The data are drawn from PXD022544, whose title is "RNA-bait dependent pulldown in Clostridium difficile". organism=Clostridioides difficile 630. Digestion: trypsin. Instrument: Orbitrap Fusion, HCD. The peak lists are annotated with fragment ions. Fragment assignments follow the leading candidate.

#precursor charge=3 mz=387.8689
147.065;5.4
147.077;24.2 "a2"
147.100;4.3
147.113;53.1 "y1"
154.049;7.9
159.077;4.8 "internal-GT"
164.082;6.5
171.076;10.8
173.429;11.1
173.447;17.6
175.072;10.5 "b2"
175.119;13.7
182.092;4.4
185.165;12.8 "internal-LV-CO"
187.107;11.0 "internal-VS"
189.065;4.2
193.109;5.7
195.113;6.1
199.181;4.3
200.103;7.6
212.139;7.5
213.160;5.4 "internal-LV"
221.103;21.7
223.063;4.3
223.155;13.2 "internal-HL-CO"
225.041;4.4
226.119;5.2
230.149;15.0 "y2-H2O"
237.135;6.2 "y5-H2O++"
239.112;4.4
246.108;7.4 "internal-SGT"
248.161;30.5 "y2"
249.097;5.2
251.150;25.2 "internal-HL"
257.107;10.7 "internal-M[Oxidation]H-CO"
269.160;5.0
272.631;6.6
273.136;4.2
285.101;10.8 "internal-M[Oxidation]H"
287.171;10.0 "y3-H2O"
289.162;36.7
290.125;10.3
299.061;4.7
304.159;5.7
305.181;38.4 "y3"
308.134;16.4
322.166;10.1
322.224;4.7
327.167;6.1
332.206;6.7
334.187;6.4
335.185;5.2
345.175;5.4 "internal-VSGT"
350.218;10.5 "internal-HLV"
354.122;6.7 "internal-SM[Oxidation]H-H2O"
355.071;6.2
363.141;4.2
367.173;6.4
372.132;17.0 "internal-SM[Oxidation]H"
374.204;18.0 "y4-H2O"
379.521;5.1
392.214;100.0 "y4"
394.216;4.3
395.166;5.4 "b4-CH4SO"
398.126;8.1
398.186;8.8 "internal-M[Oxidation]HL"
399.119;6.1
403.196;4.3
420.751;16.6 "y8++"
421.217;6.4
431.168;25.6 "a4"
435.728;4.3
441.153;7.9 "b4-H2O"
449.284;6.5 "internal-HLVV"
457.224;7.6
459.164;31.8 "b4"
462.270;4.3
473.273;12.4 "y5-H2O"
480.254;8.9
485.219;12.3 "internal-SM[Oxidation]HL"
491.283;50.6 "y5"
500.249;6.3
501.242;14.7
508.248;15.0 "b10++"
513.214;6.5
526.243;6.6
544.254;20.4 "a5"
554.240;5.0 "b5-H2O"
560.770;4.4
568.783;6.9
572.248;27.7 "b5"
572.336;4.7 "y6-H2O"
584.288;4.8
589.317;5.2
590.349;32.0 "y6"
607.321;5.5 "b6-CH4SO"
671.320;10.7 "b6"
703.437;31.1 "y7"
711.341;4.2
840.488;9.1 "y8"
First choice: SSM[Oxidation]HLVVSGTK [very strong]
Modifications: oxidation on M3; Explained intensity: 65%; Cleavages seen: 9 of 10; Protein: Polyribonucleotide nucleotidyltransferase (pnp, Q18BI4); Location: 173-183; Measured neutral mass: 1160.585 Da; Stretches of unproven order: none